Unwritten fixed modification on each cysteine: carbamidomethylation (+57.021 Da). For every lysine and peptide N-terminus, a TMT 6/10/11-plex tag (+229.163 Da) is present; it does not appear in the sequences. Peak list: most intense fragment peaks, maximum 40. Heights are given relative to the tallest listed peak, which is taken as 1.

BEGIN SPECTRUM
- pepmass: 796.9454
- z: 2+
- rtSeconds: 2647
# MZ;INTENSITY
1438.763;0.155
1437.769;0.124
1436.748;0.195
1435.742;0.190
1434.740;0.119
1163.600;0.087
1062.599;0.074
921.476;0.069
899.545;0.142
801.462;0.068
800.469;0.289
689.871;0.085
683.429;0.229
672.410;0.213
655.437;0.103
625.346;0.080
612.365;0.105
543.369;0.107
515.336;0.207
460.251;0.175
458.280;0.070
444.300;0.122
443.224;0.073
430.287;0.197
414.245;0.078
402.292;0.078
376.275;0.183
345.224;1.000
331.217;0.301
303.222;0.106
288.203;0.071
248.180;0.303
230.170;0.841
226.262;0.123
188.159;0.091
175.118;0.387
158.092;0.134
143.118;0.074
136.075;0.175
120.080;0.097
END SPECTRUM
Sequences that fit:
1) TVIEQVYAN(+0.98)GIR [confident, 99%]
PTMs: deamidation on N9; Formula: C68[13C]4H118N17[15N]O22; Precursor error: -0.6 ppm; Share of listed intensity explained: 62%; Backbone bonds with an ion: 11 of 11; Source protein: E3 ubiquitin-protein ligase MARCHF6 (MARCHF6, O60337); Neutral mass: 1591.876 Da
Assigned peaks:
175.12 y1
288.20 y2
345.22 y3
460.25 y4
921.48 y8
1163.60 y10
331.22 b1
430.29 b2
543.37 b3
672.41 b4
800.47 b5
899.55 b6
1062.60 b7
158.09 y1-NH3
443.22 y4-NH3
303.22 a1
402.29 a2
136.08 imm Y
230.17 tag ion

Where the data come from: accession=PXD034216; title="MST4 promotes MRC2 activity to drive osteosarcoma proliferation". Sample source (organism): Homo sapiens. The enzyme used for digestion was trypsin. Precursors were fragmented using HCD; instrument: Orbitrap Fusion.